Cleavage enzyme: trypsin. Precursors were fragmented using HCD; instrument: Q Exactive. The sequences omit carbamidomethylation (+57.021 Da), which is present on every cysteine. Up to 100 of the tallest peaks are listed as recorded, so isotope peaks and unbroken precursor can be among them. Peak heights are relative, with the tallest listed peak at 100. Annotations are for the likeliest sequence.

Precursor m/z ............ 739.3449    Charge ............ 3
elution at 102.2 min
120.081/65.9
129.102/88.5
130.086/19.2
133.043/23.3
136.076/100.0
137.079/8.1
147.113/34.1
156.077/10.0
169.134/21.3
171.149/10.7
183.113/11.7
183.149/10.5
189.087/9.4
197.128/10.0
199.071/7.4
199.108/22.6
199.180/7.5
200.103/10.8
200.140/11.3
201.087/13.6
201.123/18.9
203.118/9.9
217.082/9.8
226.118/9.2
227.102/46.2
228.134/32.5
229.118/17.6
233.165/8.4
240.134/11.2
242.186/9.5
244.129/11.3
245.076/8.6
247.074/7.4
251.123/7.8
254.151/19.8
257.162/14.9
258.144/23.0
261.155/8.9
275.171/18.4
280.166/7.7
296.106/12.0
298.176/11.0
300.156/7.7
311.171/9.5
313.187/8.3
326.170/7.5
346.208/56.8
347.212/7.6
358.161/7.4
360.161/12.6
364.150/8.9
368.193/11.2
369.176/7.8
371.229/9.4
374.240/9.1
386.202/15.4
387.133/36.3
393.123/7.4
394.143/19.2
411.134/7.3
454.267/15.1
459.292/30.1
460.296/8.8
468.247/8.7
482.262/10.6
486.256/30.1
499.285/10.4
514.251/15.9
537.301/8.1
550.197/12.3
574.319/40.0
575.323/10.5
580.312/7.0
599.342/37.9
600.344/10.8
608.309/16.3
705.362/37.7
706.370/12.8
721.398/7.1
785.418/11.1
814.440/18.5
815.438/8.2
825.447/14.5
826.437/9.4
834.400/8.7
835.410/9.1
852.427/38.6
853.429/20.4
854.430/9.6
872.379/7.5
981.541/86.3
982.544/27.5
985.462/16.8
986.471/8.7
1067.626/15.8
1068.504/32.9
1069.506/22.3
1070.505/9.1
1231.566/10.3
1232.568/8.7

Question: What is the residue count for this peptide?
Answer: The peptide is 18 residues long.

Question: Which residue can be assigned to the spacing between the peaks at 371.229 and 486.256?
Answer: The two peaks differ by 115.027; this matches aspartate (D), residue mass 115.027.

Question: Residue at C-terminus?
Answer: Lysine, symbol K.

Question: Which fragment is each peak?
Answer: y1 +K 147.113; y2 +Q 275.171; y3 +A 346.208; y4 +I 459.292; y5 +D 574.319; y6 +M 705.362; y7 +F 852.427; y9 +SE 1068.504; y10 +Y 1231.566; b2 +LK 242.186; b3 +E 371.229; b4 +D 486.256; b5 +L 599.342; b8 +PEC 985.462; y1-H2O 129.102; y1-NH3 130.086; y2-H2O 257.162; y2-NH3 258.144; b4-H2O 468.247; internal DIA 300.156; internal IAQ 313.187; internal DLP 326.170; internal EDL 358.161; internal MDI 360.161; internal SEF 364.150; internal PEC 387.133; internal CYS-H2O 393.123; internal FMD 394.143; internal CYS 411.134; internal PECY 550.197; immonium F 120.081; immonium C(cam) 133.043; immonium Y 136.076; immonium Y iso1 137.079; y3 iso1 347.212; y4 iso1 460.296; y5 iso1 575.323; b5 iso1 600.344; y6 iso1 706.370; y7 iso1 853.429; y7 iso2 854.430; b8 iso1 986.471; y9 iso1 1069.506; y9 iso2 1070.505; y10 iso1 1232.568

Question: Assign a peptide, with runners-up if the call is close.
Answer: LKEDLPECYSEFMDIAQK
Conf.: 99%

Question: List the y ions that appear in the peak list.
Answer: y1, y2, y3, y4, y5, y6, y7, y9 and y10.